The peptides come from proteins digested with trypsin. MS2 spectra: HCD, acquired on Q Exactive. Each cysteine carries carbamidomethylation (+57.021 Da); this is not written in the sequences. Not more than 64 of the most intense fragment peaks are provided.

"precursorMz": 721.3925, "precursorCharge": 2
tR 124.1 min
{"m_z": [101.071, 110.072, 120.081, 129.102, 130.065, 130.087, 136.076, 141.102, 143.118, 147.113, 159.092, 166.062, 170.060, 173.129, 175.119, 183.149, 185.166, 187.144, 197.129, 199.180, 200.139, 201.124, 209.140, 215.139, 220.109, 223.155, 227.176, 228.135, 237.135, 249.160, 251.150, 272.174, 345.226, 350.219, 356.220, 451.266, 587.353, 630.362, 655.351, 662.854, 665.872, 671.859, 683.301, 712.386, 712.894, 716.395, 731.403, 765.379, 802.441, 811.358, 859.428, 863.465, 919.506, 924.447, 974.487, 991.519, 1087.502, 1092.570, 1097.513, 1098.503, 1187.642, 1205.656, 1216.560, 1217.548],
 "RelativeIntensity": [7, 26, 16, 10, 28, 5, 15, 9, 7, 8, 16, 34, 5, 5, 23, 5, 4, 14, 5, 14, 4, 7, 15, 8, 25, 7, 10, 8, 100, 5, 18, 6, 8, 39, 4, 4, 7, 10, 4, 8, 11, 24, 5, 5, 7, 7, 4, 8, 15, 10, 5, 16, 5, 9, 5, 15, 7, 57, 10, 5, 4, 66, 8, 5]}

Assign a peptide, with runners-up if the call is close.
VHLTQFELEGLR
Confidence: 99%
Lower-ranked matches: none in contention

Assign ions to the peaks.
237.14 -> b2, 1205.66 -> y10, 1092.57 -> y9, 350.22 -> b3, 110.07 -> imm. H, 671.86 -> y11^2, 175.12 -> y1, 251.15 -> int HL, 863.47 -> y7, 120.08 -> imm. F, 209.14 -> a2, 991.52 -> y8, 187.14 -> int LT-CO, 215.14 -> int LT, 662.85 -> y11-H2O^2, 345.23 -> y3, 587.35 -> y5, 712.89 -> parent-H2O^2 isotope, 101.07 -> imm. Q, 716.40 -> y6, 223.16 -> int HL-CO, 197.13 -> int LT-H2O, 974.49 -> y8-NH3, 712.39 -> parent-H2O^2, 451.27 -> b4, 1187.64 -> y10-H2O

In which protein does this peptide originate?
[histone H3]-dimethyl-L-lysine(36) demethylase (KDM2A, A0A1D5NW01, Gallus gallus), residues 495 to 506.

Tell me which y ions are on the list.
y1, y3, y5, y6, y7, y8, y9, y10 and y11.